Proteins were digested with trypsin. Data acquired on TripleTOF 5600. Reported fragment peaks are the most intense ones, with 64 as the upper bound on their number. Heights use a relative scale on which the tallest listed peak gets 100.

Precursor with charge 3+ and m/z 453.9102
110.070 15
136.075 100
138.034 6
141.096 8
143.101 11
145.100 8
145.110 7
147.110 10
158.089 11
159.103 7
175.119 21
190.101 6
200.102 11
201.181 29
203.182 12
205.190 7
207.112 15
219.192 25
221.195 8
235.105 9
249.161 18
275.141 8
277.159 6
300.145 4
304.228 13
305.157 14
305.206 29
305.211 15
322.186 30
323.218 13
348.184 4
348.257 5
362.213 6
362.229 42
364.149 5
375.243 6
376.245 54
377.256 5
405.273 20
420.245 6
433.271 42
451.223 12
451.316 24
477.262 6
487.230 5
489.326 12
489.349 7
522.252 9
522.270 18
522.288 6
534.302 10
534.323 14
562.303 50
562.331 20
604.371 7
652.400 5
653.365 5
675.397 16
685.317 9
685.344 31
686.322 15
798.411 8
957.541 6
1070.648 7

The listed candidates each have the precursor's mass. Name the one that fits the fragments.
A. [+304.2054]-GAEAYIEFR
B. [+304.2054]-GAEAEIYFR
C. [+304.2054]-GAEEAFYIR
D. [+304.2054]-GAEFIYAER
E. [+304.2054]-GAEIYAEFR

[+304.2054]-GAEIYAEFR, choice E. b and y ions matched in the spectrum: 7 for A, 6 for B, 5 for C, 5 for D and 10 for E.

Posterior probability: 99%
What each peak is: Y immonium 136.075, y1-NH3 158.089, y1 175.119, int(YA-CO) 207.112, int(YA) 235.105, y2-NH3 305.157, cleaved tag 305.211, y2 322.186, b1 362.229, int(YAE) 364.149, a2 405.273, b2 433.271, y3 451.223, y4 522.270, a3 534.323, b3 562.303, b4 675.397, y5 685.344, y6 798.411